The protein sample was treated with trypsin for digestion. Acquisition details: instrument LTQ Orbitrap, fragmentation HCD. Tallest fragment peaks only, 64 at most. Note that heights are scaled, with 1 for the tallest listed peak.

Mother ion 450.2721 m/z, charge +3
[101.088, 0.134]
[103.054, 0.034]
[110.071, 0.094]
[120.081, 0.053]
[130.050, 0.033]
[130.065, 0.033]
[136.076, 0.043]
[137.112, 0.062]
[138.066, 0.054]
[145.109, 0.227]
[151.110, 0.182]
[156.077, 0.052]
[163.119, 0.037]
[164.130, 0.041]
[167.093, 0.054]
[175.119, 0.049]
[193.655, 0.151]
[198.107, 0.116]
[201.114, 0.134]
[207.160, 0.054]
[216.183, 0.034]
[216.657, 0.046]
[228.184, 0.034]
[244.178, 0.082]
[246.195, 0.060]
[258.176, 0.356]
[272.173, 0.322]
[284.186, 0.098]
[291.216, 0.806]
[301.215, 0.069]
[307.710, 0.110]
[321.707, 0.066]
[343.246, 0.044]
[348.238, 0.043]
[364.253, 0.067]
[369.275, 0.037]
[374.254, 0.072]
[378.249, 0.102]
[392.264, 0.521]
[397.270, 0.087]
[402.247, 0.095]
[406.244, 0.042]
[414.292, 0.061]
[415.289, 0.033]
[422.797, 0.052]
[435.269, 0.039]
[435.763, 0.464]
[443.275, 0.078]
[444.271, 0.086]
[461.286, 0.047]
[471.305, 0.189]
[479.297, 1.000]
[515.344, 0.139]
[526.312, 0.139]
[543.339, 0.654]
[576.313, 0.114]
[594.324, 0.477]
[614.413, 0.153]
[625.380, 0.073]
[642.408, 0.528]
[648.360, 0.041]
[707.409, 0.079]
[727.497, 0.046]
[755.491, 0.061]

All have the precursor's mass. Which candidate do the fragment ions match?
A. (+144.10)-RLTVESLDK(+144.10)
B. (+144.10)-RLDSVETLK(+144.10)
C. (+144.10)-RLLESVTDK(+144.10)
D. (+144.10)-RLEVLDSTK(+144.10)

D.

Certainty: 0.99
Peak assignments: 145.109 tag ion, 151.110 b1 2+, 272.173 b3 2+, 291.216 y1, 301.215 b1, 321.707 b4 2+, 374.254 y2-H2O, 378.249 b5 2+, 392.264 y2, 397.270 b2-NH3, 414.292 b2, 435.763 b6 2+, 444.271 prec-H2O 3+, 461.286 y3-H2O, 479.297 y3, 515.344 a3, 526.312 b3-NH3, 543.339 b3, 576.313 y4-H2O, 594.324 y4, 614.413 a4, 625.380 b4-NH3, 642.408 b4, 707.409 y5, 727.497 a5, 755.491 b5